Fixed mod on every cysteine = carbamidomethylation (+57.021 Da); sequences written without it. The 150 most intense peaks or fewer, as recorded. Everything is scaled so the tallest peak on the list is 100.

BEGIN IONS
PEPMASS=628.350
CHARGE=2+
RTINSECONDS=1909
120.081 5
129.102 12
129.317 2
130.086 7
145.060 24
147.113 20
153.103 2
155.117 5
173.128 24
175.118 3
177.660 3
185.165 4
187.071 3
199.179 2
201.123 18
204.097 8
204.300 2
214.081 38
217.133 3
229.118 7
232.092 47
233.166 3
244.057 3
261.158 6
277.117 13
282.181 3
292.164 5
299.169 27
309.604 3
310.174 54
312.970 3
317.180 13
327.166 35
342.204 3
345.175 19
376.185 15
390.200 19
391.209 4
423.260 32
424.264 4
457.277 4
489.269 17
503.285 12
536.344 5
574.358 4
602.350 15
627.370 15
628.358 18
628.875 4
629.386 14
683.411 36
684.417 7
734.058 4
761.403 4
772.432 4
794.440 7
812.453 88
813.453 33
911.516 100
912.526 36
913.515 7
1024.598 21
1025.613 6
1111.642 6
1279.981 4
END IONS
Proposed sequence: SGSLVQ[Deamidated]FLLYK - 99%
Molecular formula: C60H94N12O17
Theoretical neutral mass: 1254.6860 Da
Explained intensity: 81%
Bond coverage: 9 of 10
Observed mass: 1254.685 Da
Annotated peaks: 120.081: imm(F) | 129.102: y1-H2O | 130.086: y1-NH3 | 145.060: b2 | 147.113: y1 | 173.128: internal SL-CO | 201.123: internal SL | 204.097: a3 | 214.081: b3-H2O | 229.118: internal VQ[Deamidated] | 232.092: b3 | 261.158: internal FL | 277.117: internal Q[Deamidated]F | 292.164: y2-H2O | 310.174: y2 | 317.180: a4 | 327.166: b4-H2O | 342.204: y5^2+ | 345.175: b4 | 376.185: internal VQ[Deamidated]F | 390.200: internal Q[Deamidated]FL | 423.260: y3 | 424.264: y3 iso1 | 489.269: internal LVQ[Deamidated]F | 503.285: internal Q[Deamidated]FLL | 536.344: y4 | 683.411: y5 | 684.417: y5 iso1 | 812.453: y6 | 813.453: y6 iso1 | 911.516: y7 | 912.526: y7 iso1 | 1024.598: y8 | 1111.642: y9

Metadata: Source species: Homo sapiens. Conditions of this sample: run type: fraction series; strain: HEK293; material: cells; fraction: 22. enzyme=trypsin. Which fragmentation method? HCD.